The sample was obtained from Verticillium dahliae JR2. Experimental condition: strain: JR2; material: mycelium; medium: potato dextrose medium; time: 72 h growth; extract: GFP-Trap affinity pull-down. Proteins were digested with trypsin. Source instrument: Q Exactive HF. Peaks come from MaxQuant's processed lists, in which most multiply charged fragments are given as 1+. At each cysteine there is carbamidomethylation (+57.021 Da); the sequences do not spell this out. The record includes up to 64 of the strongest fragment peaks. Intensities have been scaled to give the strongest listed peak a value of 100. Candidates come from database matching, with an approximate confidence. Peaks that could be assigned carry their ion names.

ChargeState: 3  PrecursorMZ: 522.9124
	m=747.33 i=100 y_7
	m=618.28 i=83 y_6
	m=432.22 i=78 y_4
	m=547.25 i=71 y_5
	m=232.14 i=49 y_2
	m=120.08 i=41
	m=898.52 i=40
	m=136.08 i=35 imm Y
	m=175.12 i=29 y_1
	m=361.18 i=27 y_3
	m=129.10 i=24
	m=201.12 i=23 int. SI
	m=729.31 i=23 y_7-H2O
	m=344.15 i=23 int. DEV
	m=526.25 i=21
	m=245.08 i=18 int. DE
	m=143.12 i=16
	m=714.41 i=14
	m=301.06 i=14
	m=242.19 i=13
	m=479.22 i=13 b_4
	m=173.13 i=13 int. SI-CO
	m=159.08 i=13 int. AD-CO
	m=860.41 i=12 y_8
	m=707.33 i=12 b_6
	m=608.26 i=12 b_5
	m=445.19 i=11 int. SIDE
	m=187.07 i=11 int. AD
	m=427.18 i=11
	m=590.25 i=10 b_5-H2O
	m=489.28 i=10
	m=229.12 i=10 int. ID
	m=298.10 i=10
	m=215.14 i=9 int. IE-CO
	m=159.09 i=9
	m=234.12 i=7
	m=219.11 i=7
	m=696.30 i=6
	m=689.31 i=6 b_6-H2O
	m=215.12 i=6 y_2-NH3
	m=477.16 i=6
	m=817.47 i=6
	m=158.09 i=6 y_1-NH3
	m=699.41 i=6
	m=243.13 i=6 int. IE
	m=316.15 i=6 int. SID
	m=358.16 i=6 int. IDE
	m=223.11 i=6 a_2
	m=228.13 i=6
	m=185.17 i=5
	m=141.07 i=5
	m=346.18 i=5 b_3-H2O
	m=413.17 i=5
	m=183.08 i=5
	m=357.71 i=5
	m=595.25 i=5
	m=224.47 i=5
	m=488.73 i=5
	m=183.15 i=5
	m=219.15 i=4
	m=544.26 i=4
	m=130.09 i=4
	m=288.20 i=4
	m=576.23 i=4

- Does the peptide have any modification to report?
  Negative.

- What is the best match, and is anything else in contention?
  1. YSIDEVIEADAEGR	99%

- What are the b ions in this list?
  b4, b5 and b6.

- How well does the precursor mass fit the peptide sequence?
  m/z calculated: 522.9143. Resulting error: -3.5 ppm.

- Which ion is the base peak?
  You are looking at y_7 at m/z 747.33, which corresponds to the last 7 residues (EADAEGR), charge 1+.